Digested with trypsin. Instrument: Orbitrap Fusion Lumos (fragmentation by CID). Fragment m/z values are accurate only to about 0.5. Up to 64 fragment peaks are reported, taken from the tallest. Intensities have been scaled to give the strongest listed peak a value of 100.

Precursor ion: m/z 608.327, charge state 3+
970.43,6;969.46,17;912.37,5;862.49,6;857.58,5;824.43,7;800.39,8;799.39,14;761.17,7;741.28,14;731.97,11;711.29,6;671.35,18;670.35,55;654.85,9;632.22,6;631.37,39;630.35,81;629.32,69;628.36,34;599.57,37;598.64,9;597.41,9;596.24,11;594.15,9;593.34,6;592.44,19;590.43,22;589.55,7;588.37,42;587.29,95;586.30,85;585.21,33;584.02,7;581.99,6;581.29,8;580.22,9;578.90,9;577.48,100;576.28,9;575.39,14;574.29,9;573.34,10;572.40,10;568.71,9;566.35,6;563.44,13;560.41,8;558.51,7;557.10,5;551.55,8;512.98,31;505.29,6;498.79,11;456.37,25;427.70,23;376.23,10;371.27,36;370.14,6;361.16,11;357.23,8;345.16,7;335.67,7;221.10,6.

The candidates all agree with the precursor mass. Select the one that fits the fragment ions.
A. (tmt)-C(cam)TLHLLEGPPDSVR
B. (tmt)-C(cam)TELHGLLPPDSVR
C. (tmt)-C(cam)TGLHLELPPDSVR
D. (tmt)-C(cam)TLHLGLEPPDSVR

Choose D, (tmt)-C(cam)TLHLGLEPPDSVR.

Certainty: firm
Peak identities: b8^2 577.48, b3-18 586.30, y6 670.35, b4^2 371.27, b7^2 512.98, b6^2 456.37, b5^2 427.70, y6+i 671.35, y9 969.46, y7 799.39, b4 741.28, y3 361.16, b11^2 731.97, y5 573.34, y7+i 800.39, y6^2 335.67, y9+i 970.43, y8 912.37